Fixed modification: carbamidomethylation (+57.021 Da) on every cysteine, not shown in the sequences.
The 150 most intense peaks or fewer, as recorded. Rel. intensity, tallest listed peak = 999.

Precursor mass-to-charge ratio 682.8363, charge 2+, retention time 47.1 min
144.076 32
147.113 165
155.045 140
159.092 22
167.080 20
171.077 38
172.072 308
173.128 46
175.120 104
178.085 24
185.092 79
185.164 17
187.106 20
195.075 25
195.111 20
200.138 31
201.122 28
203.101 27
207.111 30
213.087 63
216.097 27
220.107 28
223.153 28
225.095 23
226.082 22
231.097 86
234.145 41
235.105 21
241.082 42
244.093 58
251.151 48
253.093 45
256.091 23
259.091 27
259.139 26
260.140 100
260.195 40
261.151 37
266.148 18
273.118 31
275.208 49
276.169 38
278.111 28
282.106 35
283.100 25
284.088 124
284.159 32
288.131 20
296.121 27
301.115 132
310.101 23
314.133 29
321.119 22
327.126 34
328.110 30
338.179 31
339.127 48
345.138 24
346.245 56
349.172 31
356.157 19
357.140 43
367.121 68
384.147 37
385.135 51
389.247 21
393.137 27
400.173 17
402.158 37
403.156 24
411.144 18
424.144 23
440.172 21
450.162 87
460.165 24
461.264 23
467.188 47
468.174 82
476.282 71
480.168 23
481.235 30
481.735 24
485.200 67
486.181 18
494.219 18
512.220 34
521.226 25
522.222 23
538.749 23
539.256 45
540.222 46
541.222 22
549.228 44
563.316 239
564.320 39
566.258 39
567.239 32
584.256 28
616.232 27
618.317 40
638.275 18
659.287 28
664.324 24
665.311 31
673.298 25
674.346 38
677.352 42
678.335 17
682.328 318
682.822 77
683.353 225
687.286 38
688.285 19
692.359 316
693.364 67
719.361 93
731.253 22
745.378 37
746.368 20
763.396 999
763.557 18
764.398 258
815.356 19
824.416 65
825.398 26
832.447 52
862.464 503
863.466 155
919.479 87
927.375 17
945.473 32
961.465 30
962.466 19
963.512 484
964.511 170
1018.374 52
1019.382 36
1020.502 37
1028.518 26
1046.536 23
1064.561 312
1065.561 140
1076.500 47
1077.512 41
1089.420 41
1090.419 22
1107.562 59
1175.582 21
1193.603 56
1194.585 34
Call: GNETTVAESSLTR (99%)
PTMs: none | Matched intensity: 57% | Observed mass: 1363.658 Da
Assignments:
144.076: a2
155.045: b2-NH3
172.072: b2
173.128: TV-CO internal
175.120: y1
185.092: TT-H2O internal
201.122: TV internal
203.101: TT internal
213.087: ET-H2O internal
216.097: NE-CO internal
226.082: NE-H2O internal
231.097: ET internal
244.093: NE internal
259.139: y2-NH3
273.118: a3
276.169: y2
284.088: b3-NH3
301.115: b3
345.138: NET internal
384.147: b4-H2O
385.135: b4-NH3
389.247: y3
402.158: b4
476.282: y4
485.200: b5-H2O
486.181: b5-NH3
563.316: y5
564.320: y5 iso1
674.346: y6-H2O
692.359: y6
693.364: y6 iso1
745.378: y7-H2O
746.368: y7-NH3
763.396: y7
764.398: y7 iso1
862.464: y8
863.466: y8 iso1
963.512: y9
964.511: y9 iso1
1064.561: y10
1065.561: y10 iso1
1175.582: y11-H2O
1193.603: y11

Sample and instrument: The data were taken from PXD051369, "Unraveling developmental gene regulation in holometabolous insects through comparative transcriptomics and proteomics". Source species: Bombyx mori. Proteolytic enzyme: trypsin. Spectra were acquired by HCD fragmentation; the instrument was Orbitrap Exploris 480.